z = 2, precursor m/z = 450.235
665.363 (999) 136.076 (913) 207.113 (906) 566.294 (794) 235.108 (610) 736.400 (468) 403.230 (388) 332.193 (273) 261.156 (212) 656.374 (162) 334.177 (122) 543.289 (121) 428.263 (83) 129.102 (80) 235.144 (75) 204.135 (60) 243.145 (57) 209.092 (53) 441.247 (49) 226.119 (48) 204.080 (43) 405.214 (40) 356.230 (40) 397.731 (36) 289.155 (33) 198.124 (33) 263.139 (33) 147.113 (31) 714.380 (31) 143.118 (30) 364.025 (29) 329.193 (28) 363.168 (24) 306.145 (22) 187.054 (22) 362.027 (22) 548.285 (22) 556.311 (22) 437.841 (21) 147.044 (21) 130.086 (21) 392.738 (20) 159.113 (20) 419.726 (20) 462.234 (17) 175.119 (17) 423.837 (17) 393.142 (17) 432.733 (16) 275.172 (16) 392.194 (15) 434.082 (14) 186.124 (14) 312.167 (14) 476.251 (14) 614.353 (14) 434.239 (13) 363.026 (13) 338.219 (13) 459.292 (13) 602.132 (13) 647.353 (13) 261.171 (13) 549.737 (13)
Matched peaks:
147.113 → y1
204.135 → y2
261.156 → y3
332.193 → y4
403.230 → y5
566.294 → y6
665.363 → y7
736.400 → y8
235.108 → b2
334.177 → b3
129.102 → y1-H2O
130.086 → y1-NH3
186.124 → y2-H2O
243.145 → y3-H2O
207.113 → a2
235.144 → internal-VY-CO
263.139 → internal-VY
306.145 → internal-YAA
363.168 → internal-YAAG
405.214 → internal-AVYA
136.076 → imm Y
Putative peptide: YAVYAAGGK (firm, 99%)
Modified residues: none
Chemical formula: C42H62N10O12
Bonds covered: 8 of 8
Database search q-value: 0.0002
Protein: Probable nicotinate-nucleotide pyrophosphorylase [carboxylating] (nadC, A0A916KN84)
Protein positions: 143-151
Organism: Dehalococcoides mccartyi
Neutral mass: 898.455 Da

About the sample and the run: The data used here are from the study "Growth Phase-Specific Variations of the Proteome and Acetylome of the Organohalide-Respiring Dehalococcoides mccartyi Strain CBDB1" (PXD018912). Sample: Dehalococcoides mccartyi CBDB1. Sample details: strain: CBDB1; material: cells; medium: carbonate-buffered synthetic medium with acetate, hydrogen and 1,2,3-trichlorobenzene. Cleavage enzyme: trypsin.